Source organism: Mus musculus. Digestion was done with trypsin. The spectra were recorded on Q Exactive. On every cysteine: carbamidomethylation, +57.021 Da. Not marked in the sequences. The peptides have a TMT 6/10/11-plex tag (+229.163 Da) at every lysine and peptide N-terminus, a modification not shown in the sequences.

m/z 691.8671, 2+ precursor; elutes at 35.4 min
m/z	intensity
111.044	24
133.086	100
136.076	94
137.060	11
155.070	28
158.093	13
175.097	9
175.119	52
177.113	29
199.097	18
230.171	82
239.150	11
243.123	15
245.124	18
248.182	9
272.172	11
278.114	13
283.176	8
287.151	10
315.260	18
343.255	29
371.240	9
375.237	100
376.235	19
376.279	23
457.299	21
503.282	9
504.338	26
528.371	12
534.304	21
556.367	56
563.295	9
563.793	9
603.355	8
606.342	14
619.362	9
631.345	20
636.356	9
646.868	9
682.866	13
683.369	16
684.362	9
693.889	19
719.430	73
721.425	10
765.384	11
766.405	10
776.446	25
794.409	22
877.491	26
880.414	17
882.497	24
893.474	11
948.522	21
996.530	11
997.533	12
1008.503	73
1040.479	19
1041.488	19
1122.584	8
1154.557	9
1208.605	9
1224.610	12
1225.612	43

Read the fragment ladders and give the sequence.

Neutral precursor mass: 1381.720 Da, from m/z 691.8671 at charge 2+.

We read the y series from the C-terminus, starting from water plus a proton (19.018):
y1 175.119: +156.101 = R
y3 375.237: +200.118 = possibly L/I + S, or T + V (order not shown)
y 1040.479: +665.242 = a stretch of undetermined residues
MH+ - last y ion: 342.25 = L/I with the terminal +229.16

b ions: N-terminus first, starting mass one proton (1.007):
b1 343.255: +342.248 = L/I with the terminal +229.16
b2 503.282: +160.027 = C(+57.02)
b3 631.345: +128.063 = Q
b4 794.409: +163.064 = Y
b5 893.474: +99.065 = V
b6 1008.503: +115.029 = D
b8 1208.605: +200.102 = possibly L/I + S, or T + V (order not shown)
From the final b ion to the full peptide (MH+, water subtracted): 156.11 = R

These steps get as far as LCQYVD[200.102 Da]R, leaving the gaps open. Read L as L or I.

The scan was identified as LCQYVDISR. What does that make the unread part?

- IS: calculated 200.116, observed 200.102
Peptide mass: 1381.723 Da (calculated).

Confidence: high
Fragment matches: 175.119 [y(1)] | 375.237 [y(3)] | 1040.479 [y(8)] | 343.255 [b(1)] | 503.282 [b(2)] | 631.345 [b(3)] | 794.409 [b(4)] | 893.474 [b(5)] | 1008.503 [b(6)] | 1208.605 [b(8)] | 158.093 [y(1)-NH3] | 245.124 [y(2)-NH3] | 315.260 [a(1)] | 603.355 [a(3)] | 682.866 [precursor-H2O^2] | 136.076 [immonium Y] | 230.171 [cleaved tag] | 683.369 [precursor-H2O^2 M+1] | 1041.488 [y(8) M+1]